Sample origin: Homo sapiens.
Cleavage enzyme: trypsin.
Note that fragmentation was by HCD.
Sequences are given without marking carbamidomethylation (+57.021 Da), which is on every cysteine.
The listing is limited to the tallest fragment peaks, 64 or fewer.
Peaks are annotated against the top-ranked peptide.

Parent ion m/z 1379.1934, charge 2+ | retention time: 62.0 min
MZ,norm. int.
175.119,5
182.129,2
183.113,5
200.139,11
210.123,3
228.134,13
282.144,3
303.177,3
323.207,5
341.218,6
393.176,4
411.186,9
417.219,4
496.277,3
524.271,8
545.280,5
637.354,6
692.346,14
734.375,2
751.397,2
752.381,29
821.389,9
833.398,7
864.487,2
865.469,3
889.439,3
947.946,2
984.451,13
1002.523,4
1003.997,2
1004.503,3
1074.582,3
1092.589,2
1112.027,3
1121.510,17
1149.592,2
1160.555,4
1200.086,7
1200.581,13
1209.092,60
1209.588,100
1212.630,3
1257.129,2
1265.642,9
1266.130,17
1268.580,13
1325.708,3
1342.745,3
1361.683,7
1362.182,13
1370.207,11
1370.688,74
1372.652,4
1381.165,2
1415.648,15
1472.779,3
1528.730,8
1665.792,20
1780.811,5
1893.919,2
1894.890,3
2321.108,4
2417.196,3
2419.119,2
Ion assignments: 175.119 y1 | 303.177 y2 | 417.219 y3 | 545.280 y4 | 692.346 y5 | 821.389 y6 | 984.451 y7 | 1121.510 y8 | 1268.580 y9 | 1415.648 y10 | 1528.730 y11 | 1665.792 y12 | 833.398 y12^2 | 1780.811 y13 | 1003.997 y15^2 | 1112.027 y17^2 | 1160.555 y18^2 | 1209.092 y19^2 | 228.134 b2 | 341.218 b3 | 751.397 b7 | 864.487 b8 | 1092.589 b10 | 1342.745 b12 | 1200.086 y19-H2O^2 | 1200.581 y19-NH3^2 | 210.123 b2-H2O | 323.207 b3-H2O | 734.375 b7-NH3 | 1074.582 b10-H2O | 1212.630 b11-NH3 | 1325.708 b12-NH3 | 1472.779 b13-NH3 | 200.139 a2 | 1370.688 precursor-NH3^2 | 282.144 int(PPS) | 411.186 int(PPSE) | 524.271 int(PPSEL) | 637.354 int(PPSELL) | 1004.503 y15^2 iso1 | 1209.588 y19^2 iso1
Peptide matches:
* QVLPPSELLDHLFFHYEFQNQR, firm
Modifications: none
Formula: C129H185N33O35
Mass error: +0.4 ppm
Explained intensity: 78%
Protein's organism: Homo sapiens
Neutral mass: 2756.372 Da